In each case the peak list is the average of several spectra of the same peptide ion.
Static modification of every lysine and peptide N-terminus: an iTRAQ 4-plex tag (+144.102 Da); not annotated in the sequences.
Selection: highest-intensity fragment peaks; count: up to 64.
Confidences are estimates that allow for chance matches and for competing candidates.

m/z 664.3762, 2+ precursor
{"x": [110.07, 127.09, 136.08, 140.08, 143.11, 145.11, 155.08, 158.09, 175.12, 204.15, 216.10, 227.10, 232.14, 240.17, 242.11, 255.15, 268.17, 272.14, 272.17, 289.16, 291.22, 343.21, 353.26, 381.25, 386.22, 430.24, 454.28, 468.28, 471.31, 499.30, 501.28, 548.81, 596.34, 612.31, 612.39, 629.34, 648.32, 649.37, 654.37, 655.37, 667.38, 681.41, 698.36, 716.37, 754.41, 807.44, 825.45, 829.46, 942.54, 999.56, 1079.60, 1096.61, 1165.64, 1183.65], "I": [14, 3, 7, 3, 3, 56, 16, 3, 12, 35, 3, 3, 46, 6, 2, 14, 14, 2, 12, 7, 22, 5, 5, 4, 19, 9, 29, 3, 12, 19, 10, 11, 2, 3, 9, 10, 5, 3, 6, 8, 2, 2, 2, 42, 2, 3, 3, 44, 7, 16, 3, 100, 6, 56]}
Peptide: SPGIISQASAPR
Certainty: confident
Chemical formula: C54[13C]3H98N17[15N]O18
Theoretical neutral mass: 1326.7377 Da
Intensity explained: 74%
What each peak is: 175.12 = y1; 272.17 = y2; 343.21 = y3; 430.24 = y4; 501.28 = y5; 629.34 = y6; 716.37 = y7; 829.46 = y8; 942.54 = y9; 999.56 = y10; 1096.61 = y11; 548.81 = y11(2+); 232.14 = b1; 386.22 = b3; 499.30 = b4; 612.39 = b5; 158.09 = y1-NH3; 255.15 = y2-NH3; 612.31 = y6-NH3; 698.36 = y7-H2O; 681.41 = b6-H2O; 204.15 = a1; 471.31 = a4; 655.37 = prec-H2O(2+); 127.09 = internal PG-CO; 155.08 = internal PG; 216.10 = internal SQ; 268.17 = internal PGI; 381.25 = internal PGII; 468.28 = internal PGIIS; 596.34 = internal PGIISQ; 145.11 = tag ion

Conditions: The specimen is from Plasmodium falciparum. The experiment used HCD for fragmentation.